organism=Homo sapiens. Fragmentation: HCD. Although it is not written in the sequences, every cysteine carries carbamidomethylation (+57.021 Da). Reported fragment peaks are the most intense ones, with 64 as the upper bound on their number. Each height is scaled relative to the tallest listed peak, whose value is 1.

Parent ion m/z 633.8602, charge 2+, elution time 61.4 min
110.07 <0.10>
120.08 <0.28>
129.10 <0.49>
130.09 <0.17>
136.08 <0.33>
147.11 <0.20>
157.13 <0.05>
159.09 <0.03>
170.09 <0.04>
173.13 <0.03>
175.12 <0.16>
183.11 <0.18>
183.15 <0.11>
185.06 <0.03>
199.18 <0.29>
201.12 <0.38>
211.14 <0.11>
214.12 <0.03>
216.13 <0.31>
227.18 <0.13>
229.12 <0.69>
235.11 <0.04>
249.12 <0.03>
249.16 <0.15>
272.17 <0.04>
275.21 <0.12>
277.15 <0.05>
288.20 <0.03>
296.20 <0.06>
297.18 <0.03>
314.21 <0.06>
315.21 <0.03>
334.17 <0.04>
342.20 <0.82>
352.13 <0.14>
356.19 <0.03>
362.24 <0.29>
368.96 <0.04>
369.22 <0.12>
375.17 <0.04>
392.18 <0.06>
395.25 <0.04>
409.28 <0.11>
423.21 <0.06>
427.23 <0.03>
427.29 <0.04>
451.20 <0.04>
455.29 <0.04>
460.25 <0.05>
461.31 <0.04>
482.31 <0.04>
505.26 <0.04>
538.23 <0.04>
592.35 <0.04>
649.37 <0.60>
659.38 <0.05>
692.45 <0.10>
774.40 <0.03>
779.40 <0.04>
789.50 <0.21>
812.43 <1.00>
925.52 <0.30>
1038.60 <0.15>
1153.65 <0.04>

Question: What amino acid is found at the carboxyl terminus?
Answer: That is lysine (K).

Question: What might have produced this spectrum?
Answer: LDLLYGMVSKK (99%)

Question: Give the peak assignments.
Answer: y1+ (147.11) | y2+ (275.21) | y3+ (362.24) | y4+ (461.31) | y5+ (592.35) | y6+ (649.37) | y7+ (812.43) | y8+ (925.52) | y9+ (1038.60) | b2+ (229.12) | b3+ (342.20) | b4+ (455.29) | y1-H2O+ (129.10) | y1-NH3+ (130.09) | a2+ (201.12) | a3+ (314.21) | int. LL-CO (199.18) | int. SK (216.13) | int. LL (227.18) | int. LY-CO (249.16) | int. LY (277.15) | int. VSK (315.21) | int. LYG (334.17) | int. YGM (352.13) | int. GMVS (375.17) | int. YGMV (451.20) | int. DLLY (505.26) | immonium Y (136.08)